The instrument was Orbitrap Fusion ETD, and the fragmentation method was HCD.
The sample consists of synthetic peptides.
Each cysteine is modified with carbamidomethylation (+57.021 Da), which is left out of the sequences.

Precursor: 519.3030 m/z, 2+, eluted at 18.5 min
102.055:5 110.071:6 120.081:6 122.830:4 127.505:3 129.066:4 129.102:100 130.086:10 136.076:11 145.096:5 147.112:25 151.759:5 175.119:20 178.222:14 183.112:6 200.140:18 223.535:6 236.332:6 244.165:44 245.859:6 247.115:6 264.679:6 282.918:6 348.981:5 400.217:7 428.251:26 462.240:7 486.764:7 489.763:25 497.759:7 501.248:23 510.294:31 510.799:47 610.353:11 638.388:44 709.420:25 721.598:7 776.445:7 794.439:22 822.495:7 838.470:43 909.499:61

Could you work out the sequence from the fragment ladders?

Neutral mass 1036.591 Da (precursor m/z 519.3030, 2+).

Series: y; read from: C-terminus; start: water plus a proton (19.018):
y1 147.112: +128.094 = K
y2 244.165: +97.053 = P
y4 428.251: +184.086 = a gap (could be P + S, in either order)
y6 638.388: +210.137 = a gap (could be L/I + P, in either order)
y7 709.420: +71.032 = A
y8 838.470: +129.050 = E
y9 909.499: +71.029 = A
Mass difference, last y ion to MH+: 128.10 = K

b series, N-terminal residue first, counted from a proton (1.007):
b2 200.140: +199.133 = a gap (could be A + K, in either order)
b4 400.217: +200.077 = a gap (could be A + E, in either order)
b6 610.353: +210.136 = a gap (could be L/I + P, in either order)
b8 794.439: +184.086 = a gap (could be P + S, in either order)
Mass difference, last b ion to MH+ minus H2O: 225.15 = a gap (could be K + P, in either order)

What the steps support is KAEA[gap 210.136][gap 184.086]PK; they leave the rest open.

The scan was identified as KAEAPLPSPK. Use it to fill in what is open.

- PL: calculated 210.137, observed 210.136
- PS: calculated 184.085, observed 184.086
Peptide mass: 1036.592 Da (calculated).

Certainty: almost certain
Ion assignments: {"y1-H2O": 129.102, "y9": 909.499, "p-NH3++": 510.799, "y2": 244.165, "y6": 638.388, "y8": 838.470, "p-H2O++": 510.294, "y4": 428.251, "y7": 709.420, "y1": 147.112, "b8": 794.439, "b2": 200.140, "b6": 610.353, "y1-NH3": 130.086, "b8-H2O": 776.445, "b4": 400.217, "b2-NH3": 183.112, "immonium E": 102.055}